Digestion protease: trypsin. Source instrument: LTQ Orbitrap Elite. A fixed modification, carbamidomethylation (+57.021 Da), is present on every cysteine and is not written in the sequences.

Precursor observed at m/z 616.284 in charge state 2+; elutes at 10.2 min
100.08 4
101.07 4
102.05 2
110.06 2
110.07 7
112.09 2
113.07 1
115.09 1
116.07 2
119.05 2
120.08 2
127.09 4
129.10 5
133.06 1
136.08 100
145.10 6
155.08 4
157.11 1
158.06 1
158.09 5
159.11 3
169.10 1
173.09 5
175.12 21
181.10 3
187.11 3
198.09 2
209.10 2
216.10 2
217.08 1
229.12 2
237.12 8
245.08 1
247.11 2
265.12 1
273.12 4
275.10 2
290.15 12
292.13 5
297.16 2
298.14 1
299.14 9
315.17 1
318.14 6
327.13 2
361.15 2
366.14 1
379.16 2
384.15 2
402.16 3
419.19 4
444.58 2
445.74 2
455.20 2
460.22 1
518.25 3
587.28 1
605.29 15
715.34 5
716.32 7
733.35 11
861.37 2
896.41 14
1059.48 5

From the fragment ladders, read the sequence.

With a charge of 2+, the precursor at m/z 616.284 amounts to 1230.553 Da as a neutral molecule.

For the y series, read from the C-terminus and start from water plus a proton (19.018):
y1 175.12: +156.10 = R
y2 290.15: +115.03 = D
y3 419.19: +129.04 = E
y4 518.25: +99.06 = V
y5 605.29: +87.04 = S
y6 733.35: +128.06 = Q
y7 896.41: +163.06 = Y
y8 1059.48: +163.07 = Y
Gap from the last y ion to MH+: 172.08 = a gap that could be A + T

Combined: [gap 172.08]YYQSVEDR. These steps give only the mass of each gap.

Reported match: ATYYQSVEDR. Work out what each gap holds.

172.08 = AT (calculated 172.085)
The peptide's calculated mass is 1230.552 Da.

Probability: 99%
Ion assignments: immonium Q (101.07); immonium E (102.05); immonium R-NH3 (112.09); immonium Y (136.08); a2 (145.10); b2-H2O (155.08); y1-H2O (157.11); y1-NH3 (158.09); internal SV-CO (159.11); internal SV-H2O (169.10); b2 (173.09); y1 (175.12); internal SV (187.11); internal QS-H2O (198.09); internal QS (216.10); internal ED-CO (217.08); internal VE (229.12); internal TY-CO (237.12); internal ED (245.08); internal TY-H2O (247.11); internal TY (265.12); y2-NH3 (273.12); y2 (290.15); internal YQ (292.13); internal QSV-H2O (297.16); internal YY-CO (299.14); internal QSV (315.17); b3-H2O (318.14); internal YY (327.13); internal YQS-H2O (361.15); internal YQS (379.16); y3-NH3 (402.16); y3 (419.19); internal YYQ (455.20); y4 (518.25); y5-H2O (587.28); y5 (605.29); y6-H2O (715.34); y6-NH3 (716.32); y6 (733.35); y7 (896.41); y8 (1059.48)